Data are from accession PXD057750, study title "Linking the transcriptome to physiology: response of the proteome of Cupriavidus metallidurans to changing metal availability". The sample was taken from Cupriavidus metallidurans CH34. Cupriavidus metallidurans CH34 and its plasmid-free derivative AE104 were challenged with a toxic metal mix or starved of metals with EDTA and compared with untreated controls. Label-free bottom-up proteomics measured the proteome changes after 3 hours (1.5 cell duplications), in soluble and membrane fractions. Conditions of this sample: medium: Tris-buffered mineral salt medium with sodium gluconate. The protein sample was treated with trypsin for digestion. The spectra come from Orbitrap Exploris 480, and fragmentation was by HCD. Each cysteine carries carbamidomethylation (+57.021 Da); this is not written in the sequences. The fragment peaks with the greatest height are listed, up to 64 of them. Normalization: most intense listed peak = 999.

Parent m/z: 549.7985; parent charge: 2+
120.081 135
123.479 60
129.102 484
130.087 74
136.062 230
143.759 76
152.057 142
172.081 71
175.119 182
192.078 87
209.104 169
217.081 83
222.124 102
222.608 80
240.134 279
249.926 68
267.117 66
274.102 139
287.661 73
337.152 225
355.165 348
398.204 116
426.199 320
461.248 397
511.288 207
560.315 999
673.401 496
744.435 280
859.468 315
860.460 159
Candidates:
* [Gln->pyro-Glu]-QKDAIVANTR | 99%
Modified residues: cyclisation to pyroglutamate on the N-terminus
Elemental formula: C46H79N15O16
Theoretical neutral mass: 1097.5829 Da
Error: -0.4 ppm
Share of listed intensity explained: 63%
Backbone bonds with an ion: 6 of 9
Organism: Cupriavidus metallidurans
Measured neutral mass: 1097.582 Da
Peak annotations:
120.081 135 unknown
123.479 60 unknown
129.102 484 unknown
130.087 74 unknown
136.062 230 unknown
143.759 76 unknown
152.057 142 unknown
172.081 71 unknown
175.119 182 y1
192.078 87 unknown
209.104 169 unknown
217.081 83 unknown
222.124 102 b2-H2O
222.608 80 unknown
240.134 279 b2
249.926 68 unknown
267.117 66 unknown
274.102 139 unknown
287.661 73 unknown
337.152 225 b3-H2O
355.165 348 b3
398.204 116 a4
426.199 320 b4
461.248 397 y4
511.288 207 unknown
560.315 999 y5
673.401 496 y6
744.435 280 y7
859.468 315 y8
860.460 159 unknown